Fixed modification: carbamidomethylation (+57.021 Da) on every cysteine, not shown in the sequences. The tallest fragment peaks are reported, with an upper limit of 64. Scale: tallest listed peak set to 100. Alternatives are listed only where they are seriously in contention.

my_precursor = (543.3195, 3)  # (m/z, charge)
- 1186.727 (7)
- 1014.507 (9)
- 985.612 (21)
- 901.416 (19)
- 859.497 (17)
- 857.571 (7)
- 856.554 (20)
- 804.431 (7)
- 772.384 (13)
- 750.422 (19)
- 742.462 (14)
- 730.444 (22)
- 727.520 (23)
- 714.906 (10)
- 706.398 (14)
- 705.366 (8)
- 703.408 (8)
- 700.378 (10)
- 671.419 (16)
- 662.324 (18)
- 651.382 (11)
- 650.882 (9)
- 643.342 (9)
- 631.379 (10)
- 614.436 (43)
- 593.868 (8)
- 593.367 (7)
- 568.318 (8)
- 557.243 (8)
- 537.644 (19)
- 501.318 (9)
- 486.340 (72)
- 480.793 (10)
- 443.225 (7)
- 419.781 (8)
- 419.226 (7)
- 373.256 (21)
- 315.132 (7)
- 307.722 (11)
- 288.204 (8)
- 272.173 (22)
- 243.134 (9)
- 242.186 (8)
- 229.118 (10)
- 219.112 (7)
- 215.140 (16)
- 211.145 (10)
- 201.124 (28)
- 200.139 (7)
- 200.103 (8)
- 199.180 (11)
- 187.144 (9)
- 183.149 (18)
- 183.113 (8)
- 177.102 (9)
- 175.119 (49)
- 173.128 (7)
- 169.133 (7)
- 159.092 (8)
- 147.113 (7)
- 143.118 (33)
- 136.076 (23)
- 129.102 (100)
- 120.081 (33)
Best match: KAQDSLEELKLVVR (confidence 99%)
Mods: none | Molecular formula: C71H126N20O23 | Theoretical neutral mass: 1626.9305 Da | Error: +3.8 ppm | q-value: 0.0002 | Observed mass: 1626.937 Da | Stretches of unproven order: S5-L6
Peaks accounted for:
173.13  int(SL-CO)
175.12  y1
183.11  b2-NH3
200.10  int(AQ)
200.14  b2
201.12  int(SL)
215.14  int(LE-CO)
242.19  int(LK)
243.13  int(LE)
307.72  y5(2+)
315.13  int(AQD)
373.26  y3
419.78  y7-H2O(2+)
443.23  b4
486.34  y4
537.64  prec-NH3(3+)
593.37  y10(2+)
593.87  y10(2+) M+1
614.44  y5
643.34  b6
650.88  y11(2+)
651.38  y11(2+) M+1
706.40  y12-NH3(2+)
714.91  y12(2+)
727.52  y6
750.42  y13(2+)
772.38  b7
856.55  y7
901.42  b8
985.61  y8
1014.51  b9

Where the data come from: The biological source of the sample is Sus scrofa domesticus. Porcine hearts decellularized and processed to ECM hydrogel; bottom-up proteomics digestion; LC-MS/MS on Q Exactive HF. Recorded for this sample: material: decellularized heart extracellular matrix hydrogel. Protein digestion was performed with trypsin. Data were collected with HCD fragmentation on Q Exactive HF.